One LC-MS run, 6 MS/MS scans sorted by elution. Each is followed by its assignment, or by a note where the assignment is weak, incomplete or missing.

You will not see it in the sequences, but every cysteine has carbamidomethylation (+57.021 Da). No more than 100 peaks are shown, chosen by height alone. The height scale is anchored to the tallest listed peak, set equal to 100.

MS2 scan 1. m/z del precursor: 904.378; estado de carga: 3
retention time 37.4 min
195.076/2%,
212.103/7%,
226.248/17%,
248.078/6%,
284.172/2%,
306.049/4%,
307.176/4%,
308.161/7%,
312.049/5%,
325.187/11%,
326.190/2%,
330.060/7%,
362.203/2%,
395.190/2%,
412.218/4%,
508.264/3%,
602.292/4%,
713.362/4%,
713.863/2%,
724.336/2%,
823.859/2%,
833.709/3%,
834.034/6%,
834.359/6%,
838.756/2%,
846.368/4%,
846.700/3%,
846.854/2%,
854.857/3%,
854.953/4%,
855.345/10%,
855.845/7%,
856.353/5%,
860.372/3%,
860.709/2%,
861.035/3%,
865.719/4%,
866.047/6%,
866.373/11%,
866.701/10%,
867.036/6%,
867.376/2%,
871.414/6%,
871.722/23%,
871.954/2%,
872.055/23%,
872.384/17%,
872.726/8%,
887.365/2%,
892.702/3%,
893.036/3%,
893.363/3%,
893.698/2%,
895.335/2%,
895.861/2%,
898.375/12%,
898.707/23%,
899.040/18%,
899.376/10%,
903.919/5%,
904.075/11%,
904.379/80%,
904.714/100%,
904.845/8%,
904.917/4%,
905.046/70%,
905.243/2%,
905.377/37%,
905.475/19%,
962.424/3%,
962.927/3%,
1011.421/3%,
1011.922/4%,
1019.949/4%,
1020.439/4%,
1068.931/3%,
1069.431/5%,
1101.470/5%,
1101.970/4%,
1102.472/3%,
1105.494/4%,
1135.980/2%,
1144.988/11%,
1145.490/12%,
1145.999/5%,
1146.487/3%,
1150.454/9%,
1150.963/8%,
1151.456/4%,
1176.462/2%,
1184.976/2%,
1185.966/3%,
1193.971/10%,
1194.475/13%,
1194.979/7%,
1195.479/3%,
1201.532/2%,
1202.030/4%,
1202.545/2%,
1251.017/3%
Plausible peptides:
* NPLSYDTQGRDSS[+79.9663]VEEESEHSHK (prob. 0.40)
* NPLSYDTQGRDS[+79.9663]SVEEESEHSHK (prob. 0.35)
* NPLSYDT[+79.9663]QGRDSSVEEESEHSHK (prob. 0.10)
Fragment matches (top candidate): 284.172 = y2, 508.264 = y4, 724.336 = y6, 1011.421 = y17++, 1068.931 = y18++, 1150.454 = y19++, 1193.971 = y20++, 212.103 = b2, 325.187 = b3, 412.218 = b4, 962.424 = y17-H3PO4++, 1019.949 = y18-H3PO4++, 1101.470 = y19-H3PO4++, 1144.988 = y20-H3PO4++, 1184.976 = y20-H2O++, 1201.532 = y21-H3PO4++, 195.076 = b2-NH3, 307.176 = b3-H2O, 308.161 = b3-NH3, 395.190 = b4-NH3, 871.722 = parent-H3PO4+++, 898.375 = parent-H2O+++, 898.707 = parent-NH3+++, 904.379 = parent+++, 326.190 = b3 13C, 872.055 = parent-H3PO4+++ 13C, 872.384 = parent-H3PO4+++ 13C2, 872.726 = parent-H3PO4+++ 13C3, 899.040 = parent-NH3+++ 13C, 899.376 = parent-NH3+++ 13C2, 904.714 = parent+++ 13C, 905.046 = parent+++ 13C2, 905.377 = parent+++ 13C3, 962.927 = y17-H3PO4++ 13C, 1011.922 = y17++ 13C, 1069.431 = y18++ 13C, 1101.970 = y19-H3PO4++ 13C, 1102.472 = y19-H3PO4++ 13C2, 1145.490 = y20-H3PO4++ 13C, 1145.999 = y20-H3PO4++ 13C2, 1150.963 = y19++ 13C, 1151.456 = y19++ 13C2, 1194.475 = y20++ 13C, 1194.979 = y20++ 13C2, 1195.479 = y20++ 13C3, 1202.030 = y21-H3PO4++ 13C

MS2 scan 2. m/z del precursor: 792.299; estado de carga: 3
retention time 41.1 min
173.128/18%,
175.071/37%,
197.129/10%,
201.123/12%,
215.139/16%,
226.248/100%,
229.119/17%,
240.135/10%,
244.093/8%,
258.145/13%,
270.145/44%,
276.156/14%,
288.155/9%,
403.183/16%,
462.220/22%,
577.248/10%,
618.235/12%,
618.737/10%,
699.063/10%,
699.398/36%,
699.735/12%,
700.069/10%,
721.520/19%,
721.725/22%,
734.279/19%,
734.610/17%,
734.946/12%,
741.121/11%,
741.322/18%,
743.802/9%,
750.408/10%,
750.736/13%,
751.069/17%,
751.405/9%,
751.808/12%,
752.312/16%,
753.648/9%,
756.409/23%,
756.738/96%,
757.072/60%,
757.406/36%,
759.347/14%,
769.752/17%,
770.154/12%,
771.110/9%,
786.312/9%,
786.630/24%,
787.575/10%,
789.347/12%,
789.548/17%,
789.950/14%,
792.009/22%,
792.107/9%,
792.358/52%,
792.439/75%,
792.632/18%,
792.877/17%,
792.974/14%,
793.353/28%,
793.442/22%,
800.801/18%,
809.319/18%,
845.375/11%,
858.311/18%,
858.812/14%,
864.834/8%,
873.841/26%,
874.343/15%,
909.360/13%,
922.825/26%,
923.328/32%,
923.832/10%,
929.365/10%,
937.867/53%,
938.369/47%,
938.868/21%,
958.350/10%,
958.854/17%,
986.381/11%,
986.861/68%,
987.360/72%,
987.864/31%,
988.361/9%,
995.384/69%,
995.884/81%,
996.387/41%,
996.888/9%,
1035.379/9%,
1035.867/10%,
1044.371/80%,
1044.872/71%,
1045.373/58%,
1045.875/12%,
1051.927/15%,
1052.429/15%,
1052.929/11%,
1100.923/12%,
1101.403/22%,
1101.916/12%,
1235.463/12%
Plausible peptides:
* SSIDGAEDSYDGRYDS[+79.9663]DGEEK (prob. 0.99)
Fragment matches: 276.156 = y2, 462.220 = y4, 577.248 = y5, 1235.463 = y10, 618.235 = y10++, 800.801 = y13++, 858.311 = y14++, 922.825 = y15++, 958.350 = y16++, 986.861 = y17++, 1044.371 = y18++, 1100.923 = y19++, 734.279 = y19+++, 175.071 = b2, 288.155 = b3, 403.183 = b4, 258.145 = y2-H2O, 751.808 = y13-H3PO4++, 809.319 = y14-H3PO4++, 873.841 = y15-H3PO4++, 909.360 = y16-H3PO4++, 937.867 = y17-H3PO4++, 995.384 = y18-H3PO4++, 1035.379 = y18-H2O++, 1035.867 = y18-NH3++, 1051.927 = y19-H3PO4++, 270.145 = b3-H2O, 786.630 = parent-NH3+++, 173.128 = int. SI-CO, 201.123 = int. SI, 229.119 = int. ID, 244.093 = int. DGA, 618.737 = y10++ 13C, 734.610 = y19+++ 13C, 734.946 = y19+++ 13C2, 752.312 = y13-H3PO4++ 13C, 858.812 = y14++ 13C, 874.343 = y15-H3PO4++ 13C, 923.328 = y15++ 13C, 923.832 = y15++ 13C2, 938.369 = y17-H3PO4++ 13C, 938.868 = y17-H3PO4++ 13C2, 958.854 = y16++ 13C, 987.360 = y17++ 13C, 987.864 = y17++ 13C2, 988.361 = y17++ 13C3, 995.884 = y18-H3PO4++ 13C, 996.387 = y18-H3PO4++ 13C2, 996.888 = y18-H3PO4++ 13C3, 1044.872 = y18++ 13C, 1045.373 = y18++ 13C2, 1045.875 = y18++ 13C3, 1052.429 = y19-H3PO4++ 13C, 1052.929 = y19-H3PO4++ 13C2

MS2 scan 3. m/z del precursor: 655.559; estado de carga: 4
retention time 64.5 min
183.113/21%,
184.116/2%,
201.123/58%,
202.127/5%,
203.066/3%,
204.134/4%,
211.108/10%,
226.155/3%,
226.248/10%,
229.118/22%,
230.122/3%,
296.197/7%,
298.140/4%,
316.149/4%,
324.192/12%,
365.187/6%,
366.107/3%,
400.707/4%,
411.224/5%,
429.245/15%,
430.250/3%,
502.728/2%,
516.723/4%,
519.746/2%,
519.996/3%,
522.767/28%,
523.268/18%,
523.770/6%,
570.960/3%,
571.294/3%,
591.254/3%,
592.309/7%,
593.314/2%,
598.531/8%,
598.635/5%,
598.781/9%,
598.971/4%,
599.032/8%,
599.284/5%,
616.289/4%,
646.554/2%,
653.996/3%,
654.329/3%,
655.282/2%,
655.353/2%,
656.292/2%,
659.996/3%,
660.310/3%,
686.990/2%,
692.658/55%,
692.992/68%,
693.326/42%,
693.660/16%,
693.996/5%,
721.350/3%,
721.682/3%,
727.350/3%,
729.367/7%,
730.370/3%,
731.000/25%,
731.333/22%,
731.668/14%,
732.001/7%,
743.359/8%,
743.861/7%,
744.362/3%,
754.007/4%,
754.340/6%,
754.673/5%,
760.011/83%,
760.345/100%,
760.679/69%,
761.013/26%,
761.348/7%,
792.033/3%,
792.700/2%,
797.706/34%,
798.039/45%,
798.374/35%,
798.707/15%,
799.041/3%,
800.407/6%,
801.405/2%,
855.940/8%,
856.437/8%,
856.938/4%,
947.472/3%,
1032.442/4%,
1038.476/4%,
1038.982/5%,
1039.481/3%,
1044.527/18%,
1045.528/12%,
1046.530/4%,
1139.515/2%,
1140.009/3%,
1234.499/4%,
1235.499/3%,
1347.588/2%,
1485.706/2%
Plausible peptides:
* EVISDPST[+79.9663]PKPNTEPFAHYPQGK (prob. 0.90)
* EVISDPS[+79.9663]TPKPNTEPFAHYPQGK (prob. 0.05)
Fragment matches (top candidate): 204.134 = y2, 429.245 = y4, 592.309 = y5, 729.367 = y6, 365.187 = y6++, 800.407 = y7, 400.707 = y7++, 947.472 = y8, 1044.527 = y9, 522.767 = y9++, 1485.706 = y13, 743.359 = y13++, 855.940 = y15++, 570.960 = y15+++, 660.310 = y17+++, 1038.476 = y18++, 692.658 = y18+++, 1139.515 = y20++, 760.011 = y20+++, 797.706 = y21+++, 598.531 = y21++++, 229.118 = b2, 616.289 = b11++, 731.000 = b19+++, 211.108 = b2-H2O, 324.192 = b3-H2O, 411.224 = b4-H2O, 201.123 = a2, 203.066 = int. SD, 226.155 = int. PK, 298.140 = int. ISD-H2O, 316.149 = int. ISD, 366.107 = int. PST[+79.9663], 591.254 = int. PST[+79.9663]PK, 202.127 = a2 13C, 230.122 = b2 13C, 430.250 = y4 13C, 523.268 = y9++ 13C, 523.770 = y9++ 13C2, 571.294 = y15+++ 13C, 593.314 = y5 13C, 598.781 = y21++++ 13C, 599.032 = y21++++ 13C2, 599.284 = y21++++ 13C3, 692.992 = y18+++ 13C, 693.326 = y18+++ 13C2, 693.660 = y18+++ 13C3, 730.370 = y6 13C, 731.333 = b19+++ 13C, 731.668 = b19+++ 13C2, 732.001 = b19+++ 13C3, 743.861 = y13++ 13C, 744.362 = y13++ 13C2, 760.345 = y20+++ 13C, 760.679 = y20+++ 13C2, 761.013 = y20+++ 13C3, 798.039 = y21+++ 13C, 798.374 = y21+++ 13C2, 798.707 = y21+++ 13C3, 801.405 = y7 13C, 856.437 = y15++ 13C, 856.938 = y15++ 13C2, 1038.982 = y18++ 13C, 1039.481 = y18++ 13C2, 1045.528 = y9 13C, 1046.530 = y9 13C2, 1140.009 = y20++ 13C

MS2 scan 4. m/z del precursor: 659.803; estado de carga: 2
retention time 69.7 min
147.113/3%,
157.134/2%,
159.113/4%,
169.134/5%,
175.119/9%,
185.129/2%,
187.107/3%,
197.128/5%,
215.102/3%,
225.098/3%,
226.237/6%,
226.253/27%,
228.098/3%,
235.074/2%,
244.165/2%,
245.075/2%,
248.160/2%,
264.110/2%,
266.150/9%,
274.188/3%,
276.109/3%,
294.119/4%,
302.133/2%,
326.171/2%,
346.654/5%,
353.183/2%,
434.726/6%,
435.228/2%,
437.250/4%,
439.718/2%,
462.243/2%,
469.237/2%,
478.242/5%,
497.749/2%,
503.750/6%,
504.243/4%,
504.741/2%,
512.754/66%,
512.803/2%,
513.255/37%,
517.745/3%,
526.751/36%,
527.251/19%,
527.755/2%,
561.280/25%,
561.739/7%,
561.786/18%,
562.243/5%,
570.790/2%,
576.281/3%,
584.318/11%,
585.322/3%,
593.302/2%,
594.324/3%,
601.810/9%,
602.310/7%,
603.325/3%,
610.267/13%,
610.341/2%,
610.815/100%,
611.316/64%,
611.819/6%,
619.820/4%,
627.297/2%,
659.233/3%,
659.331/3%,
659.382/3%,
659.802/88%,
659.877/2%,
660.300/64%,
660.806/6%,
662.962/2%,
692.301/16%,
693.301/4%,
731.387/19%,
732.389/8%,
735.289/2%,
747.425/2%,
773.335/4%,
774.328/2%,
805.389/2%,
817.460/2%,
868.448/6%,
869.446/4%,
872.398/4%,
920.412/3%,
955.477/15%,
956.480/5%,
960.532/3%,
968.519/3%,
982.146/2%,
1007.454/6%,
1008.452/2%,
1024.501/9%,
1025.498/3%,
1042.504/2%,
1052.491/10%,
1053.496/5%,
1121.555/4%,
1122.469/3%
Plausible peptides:
* VPS[+79.9663]SHFFYVR (prob. 0.98)
Fragment matches: 175.119 = y1, 274.188 = y2, 437.250 = y3, 584.318 = y4, 731.387 = y5, 868.448 = y6, 434.726 = y6++, 955.477 = y7, 478.242 = y7++, 1122.469 = y8, 561.739 = y8++, 610.267 = y9++, 197.128 = b2, 735.289 = b6, 469.237 = y7-H2O++, 1024.501 = y8-H3PO4, 512.754 = y8-H3PO4++, 1121.555 = y9-H3PO4, 561.280 = y9-H3PO4++, 266.150 = b3-H3PO4, 353.183 = b4-H3PO4, 169.134 = a2, 610.815 = parent-H3PO4++, 659.802 = parent++, 225.098 = int. SH, 435.228 = y6++ 13C, 513.255 = y8-H3PO4++ 13C, 561.786 = y9-H3PO4++ 13C, 562.243 = y8++ 13C, 585.322 = y4 13C, 611.316 = parent-H3PO4++ 13C, 611.819 = parent-H3PO4++ 13C2, 660.300 = parent++ 13C, 660.806 = parent++ 13C2, 732.389 = y5 13C, 869.446 = y6 13C, 956.480 = y7 13C, 1025.498 = y8-H3PO4 13C

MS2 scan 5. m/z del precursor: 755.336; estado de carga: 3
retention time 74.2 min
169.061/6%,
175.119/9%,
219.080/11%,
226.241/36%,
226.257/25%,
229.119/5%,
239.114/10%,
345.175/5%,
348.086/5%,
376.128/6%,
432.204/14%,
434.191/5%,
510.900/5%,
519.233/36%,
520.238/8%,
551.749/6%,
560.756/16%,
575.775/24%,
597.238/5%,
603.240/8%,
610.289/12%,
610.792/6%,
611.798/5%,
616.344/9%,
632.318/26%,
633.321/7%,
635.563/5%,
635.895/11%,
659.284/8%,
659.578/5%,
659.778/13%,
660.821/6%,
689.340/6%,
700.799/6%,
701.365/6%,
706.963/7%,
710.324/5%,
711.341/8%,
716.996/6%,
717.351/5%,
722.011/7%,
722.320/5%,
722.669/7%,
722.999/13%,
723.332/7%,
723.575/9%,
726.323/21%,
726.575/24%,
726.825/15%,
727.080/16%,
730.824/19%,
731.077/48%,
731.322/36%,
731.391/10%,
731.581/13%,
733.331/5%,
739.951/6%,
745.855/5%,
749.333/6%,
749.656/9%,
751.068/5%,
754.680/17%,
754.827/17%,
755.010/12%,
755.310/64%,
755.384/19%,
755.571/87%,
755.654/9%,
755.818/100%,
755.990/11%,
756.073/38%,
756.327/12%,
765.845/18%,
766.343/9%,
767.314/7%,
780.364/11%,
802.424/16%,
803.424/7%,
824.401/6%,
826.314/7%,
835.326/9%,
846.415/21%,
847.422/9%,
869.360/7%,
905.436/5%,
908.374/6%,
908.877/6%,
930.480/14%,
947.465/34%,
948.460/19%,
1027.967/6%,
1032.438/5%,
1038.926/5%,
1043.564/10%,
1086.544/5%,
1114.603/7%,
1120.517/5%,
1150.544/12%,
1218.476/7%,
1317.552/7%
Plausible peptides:
* THSLSANS[+79.9663]PENVTDVISPCR (prob. 0.95)
Fragment matches: 175.119 = y1, 432.204 = y3, 519.233 = y4, 632.318 = y5, 731.391 = y6, 846.415 = y7, 947.465 = y8, 239.114 = b2, 711.341 = b7, 1218.476 = b11, 1317.552 = b12, 659.284 = b12++, 767.314 = b14++, 780.364 = b8-H3PO4, 1120.517 = b11-H3PO4, 560.756 = b11-H3PO4++, 610.289 = b12-H3PO4++, 660.821 = b13-H3PO4++, 700.799 = b13-H2O++, 824.401 = b16-H3PO4++, 722.669 = parent-H3PO4+++, 749.333 = parent-H2O+++, 749.656 = parent-NH3+++, 520.238 = y4 13C, 610.792 = b12-H3PO4++ 13C, 633.321 = y5 13C, 722.999 = parent-H3PO4+++ 13C, 723.332 = parent-H3PO4+++ 13C2, 847.422 = y7 13C, 948.460 = y8 13C

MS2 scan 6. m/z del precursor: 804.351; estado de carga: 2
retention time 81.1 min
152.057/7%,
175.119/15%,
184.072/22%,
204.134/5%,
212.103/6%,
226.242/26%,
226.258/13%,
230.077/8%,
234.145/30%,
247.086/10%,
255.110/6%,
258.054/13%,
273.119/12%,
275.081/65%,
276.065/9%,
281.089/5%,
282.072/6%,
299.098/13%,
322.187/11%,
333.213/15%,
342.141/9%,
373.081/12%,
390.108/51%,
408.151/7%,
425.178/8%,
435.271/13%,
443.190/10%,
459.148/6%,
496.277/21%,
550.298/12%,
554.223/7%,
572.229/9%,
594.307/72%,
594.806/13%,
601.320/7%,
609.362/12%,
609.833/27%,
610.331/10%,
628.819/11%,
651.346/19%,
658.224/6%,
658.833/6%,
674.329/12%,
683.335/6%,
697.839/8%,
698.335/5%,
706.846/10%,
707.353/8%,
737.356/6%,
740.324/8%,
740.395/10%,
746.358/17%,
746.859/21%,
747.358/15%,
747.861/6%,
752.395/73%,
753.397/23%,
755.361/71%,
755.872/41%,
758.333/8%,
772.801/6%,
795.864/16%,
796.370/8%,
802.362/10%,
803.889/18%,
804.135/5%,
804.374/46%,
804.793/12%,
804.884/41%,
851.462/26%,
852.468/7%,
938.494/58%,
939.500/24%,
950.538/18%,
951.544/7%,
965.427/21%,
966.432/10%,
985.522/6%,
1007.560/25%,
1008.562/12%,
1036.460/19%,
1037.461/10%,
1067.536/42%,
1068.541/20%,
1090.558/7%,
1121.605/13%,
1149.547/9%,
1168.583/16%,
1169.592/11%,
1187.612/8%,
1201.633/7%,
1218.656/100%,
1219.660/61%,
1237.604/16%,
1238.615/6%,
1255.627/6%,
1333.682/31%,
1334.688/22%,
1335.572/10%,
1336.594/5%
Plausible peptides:
* SGQS[+79.9663]TESVTTDLFR (prob. 0.99)
Fragment matches: 175.119 = y1, 322.187 = y2, 435.271 = y3, 550.298 = y4, 651.346 = y5, 752.395 = y6, 851.462 = y7, 938.494 = y8, 1067.536 = y9, 1168.583 = y10, 1335.572 = y11, 273.119 = b3, 1237.604 = y11-H3PO4, 683.335 = y12-H3PO4++, 255.110 = b3-H2O, 342.141 = b4-H3PO4, 443.190 = b5-H3PO4, 572.229 = b6-H3PO4, 758.333 = b8-H3PO4, 755.361 = parent-H3PO4++, 753.397 = y6 13C, 852.468 = y7 13C, 939.500 = y8 13C, 1068.541 = y9 13C, 1169.592 = y10 13C, 1238.615 = y11-H3PO4 13C
Probably co-isolated: NCDPNGPLMLYVSK/2 at m/z 804.38, with 234.145 = y2, 275.081 = b2, 333.213 = y3, 390.108 = b3, 496.277 = y4, 609.362 = y5, 658.224 = b6, 950.538 = y8, 1007.560 = y9, 1121.605 = y10, 1218.656 = y11, 1333.682 = y12

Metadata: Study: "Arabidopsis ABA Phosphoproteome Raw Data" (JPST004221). Origin (species): Arabidopsis thaliana. Conditions of this sample: strain: Col-0; genotype: wild type; material: root; treatment: abscisic acid (ABA); dose: 50 µM; time: 0 min; extract: phosphopeptide enrichment (HAMMOC). The protein sample was treated with trypsin for digestion. Fragmentation by HCD; spectra measured on Q Exactive.